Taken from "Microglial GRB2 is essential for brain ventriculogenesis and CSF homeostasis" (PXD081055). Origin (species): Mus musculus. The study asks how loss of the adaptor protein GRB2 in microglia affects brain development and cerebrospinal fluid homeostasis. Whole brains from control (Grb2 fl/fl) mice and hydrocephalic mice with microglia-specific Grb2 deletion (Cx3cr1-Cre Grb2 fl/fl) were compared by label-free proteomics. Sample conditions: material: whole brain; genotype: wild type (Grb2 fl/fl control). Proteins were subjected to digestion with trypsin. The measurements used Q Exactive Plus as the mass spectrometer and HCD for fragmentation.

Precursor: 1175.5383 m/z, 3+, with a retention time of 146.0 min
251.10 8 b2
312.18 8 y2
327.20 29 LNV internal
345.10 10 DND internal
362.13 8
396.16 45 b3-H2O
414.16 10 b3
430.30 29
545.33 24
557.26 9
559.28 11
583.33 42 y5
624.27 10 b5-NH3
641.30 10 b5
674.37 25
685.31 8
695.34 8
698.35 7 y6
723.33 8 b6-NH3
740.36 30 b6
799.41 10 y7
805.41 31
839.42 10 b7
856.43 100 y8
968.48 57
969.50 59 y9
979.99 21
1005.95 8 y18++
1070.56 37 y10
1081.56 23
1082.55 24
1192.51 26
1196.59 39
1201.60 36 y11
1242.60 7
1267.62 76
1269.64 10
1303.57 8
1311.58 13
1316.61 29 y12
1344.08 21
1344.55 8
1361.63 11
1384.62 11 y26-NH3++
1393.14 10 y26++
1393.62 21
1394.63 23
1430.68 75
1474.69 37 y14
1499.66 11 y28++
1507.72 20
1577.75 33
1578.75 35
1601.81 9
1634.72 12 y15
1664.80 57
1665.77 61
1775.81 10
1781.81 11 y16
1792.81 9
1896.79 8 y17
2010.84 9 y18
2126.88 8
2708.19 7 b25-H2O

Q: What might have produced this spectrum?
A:
1) YSYLNVVGM(ox)VGSIDNDFC(cam)GTDMTIGTDSALHR | 90%